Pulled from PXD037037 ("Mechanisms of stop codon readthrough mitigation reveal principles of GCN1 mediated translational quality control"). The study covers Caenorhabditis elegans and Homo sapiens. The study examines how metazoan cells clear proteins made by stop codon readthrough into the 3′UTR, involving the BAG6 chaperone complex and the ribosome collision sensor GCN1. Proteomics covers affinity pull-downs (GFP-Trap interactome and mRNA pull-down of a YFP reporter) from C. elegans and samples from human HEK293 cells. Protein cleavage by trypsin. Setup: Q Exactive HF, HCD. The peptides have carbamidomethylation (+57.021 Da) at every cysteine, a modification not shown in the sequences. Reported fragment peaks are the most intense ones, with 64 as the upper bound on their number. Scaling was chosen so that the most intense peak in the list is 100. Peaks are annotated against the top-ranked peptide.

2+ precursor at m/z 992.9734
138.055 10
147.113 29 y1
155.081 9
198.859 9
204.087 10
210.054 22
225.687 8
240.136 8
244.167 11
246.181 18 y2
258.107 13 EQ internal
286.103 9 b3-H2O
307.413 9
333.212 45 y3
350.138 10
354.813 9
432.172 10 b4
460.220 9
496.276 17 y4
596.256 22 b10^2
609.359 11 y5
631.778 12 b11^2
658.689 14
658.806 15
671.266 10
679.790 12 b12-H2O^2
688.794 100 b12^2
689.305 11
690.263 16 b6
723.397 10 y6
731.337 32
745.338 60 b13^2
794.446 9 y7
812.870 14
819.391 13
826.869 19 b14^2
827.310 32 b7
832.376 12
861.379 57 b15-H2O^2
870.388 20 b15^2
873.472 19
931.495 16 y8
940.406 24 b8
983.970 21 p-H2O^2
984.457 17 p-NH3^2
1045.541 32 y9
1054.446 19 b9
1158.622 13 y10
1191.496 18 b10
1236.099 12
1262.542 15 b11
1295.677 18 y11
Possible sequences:
#1 SSEQEEHINHANLYSVK	very high
Chemical formula: C84H129N25O31 | Calculated mass: 1983.9286 Da | Matched intensity: 72% | Bond coverage: 12 of 16 | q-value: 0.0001 | Taxon: Caenorhabditis elegans | Neutral mass: 1983.932 Da | Order not shown by the fragments: S1-Q4